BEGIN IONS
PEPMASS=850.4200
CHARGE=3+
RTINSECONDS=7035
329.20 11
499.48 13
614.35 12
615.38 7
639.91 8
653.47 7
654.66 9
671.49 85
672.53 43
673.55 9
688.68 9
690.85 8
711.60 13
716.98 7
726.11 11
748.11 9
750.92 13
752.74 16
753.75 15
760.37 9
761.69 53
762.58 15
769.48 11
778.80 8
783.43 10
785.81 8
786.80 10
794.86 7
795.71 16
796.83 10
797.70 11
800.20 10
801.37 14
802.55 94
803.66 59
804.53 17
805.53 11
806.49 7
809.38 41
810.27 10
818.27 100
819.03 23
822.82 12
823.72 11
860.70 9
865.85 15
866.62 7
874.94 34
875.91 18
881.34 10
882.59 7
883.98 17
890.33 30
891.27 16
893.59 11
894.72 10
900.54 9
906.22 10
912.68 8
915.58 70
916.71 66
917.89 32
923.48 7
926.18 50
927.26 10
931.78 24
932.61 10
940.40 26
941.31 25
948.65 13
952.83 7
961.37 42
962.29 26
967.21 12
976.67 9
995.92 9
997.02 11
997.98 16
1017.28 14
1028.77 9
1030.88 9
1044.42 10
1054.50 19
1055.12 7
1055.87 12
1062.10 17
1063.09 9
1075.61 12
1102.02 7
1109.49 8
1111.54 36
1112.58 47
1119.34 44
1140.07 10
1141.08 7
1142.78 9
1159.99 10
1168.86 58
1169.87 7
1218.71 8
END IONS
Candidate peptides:
#1 ITVEDAAAADRM[Oxidation]FNILMGDAVGPR (moderate, 80%)
#2 ITVEDAAAADRMFNILM[Oxidation]GDAVGPR (very low, 15%)
Source protein: DNA gyrase subunit B (gyrB, D4GZ01)
Observed mass: 2548.238 Da
Peak annotations, assuming the first: b15²⁺ 818.27; y8 802.55; y7 671.49; y9 915.58; y8+i 803.66; b14²⁺ 761.69; y7+i 672.53; y18²⁺ 961.37; y16²⁺ 890.33; b17²⁺ 940.40; y5 499.48; y6 614.35; y3 329.20; y11 1142.78; y10 1028.77; y23²⁺ 1218.71; y7-H2O 653.47

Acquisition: The sample originates from Haloferax volcanii. Recorded for this sample: material: cytoplasmic extract, nickel affinity eluate; extract: His6-tag co-affinity isolation, tryptic digest. The proteins had been digested by trypsin. Setup: LTQ Orbitrap Velos, CID. Fragments were measured at unit resolution, so match them within 0.5 m/z.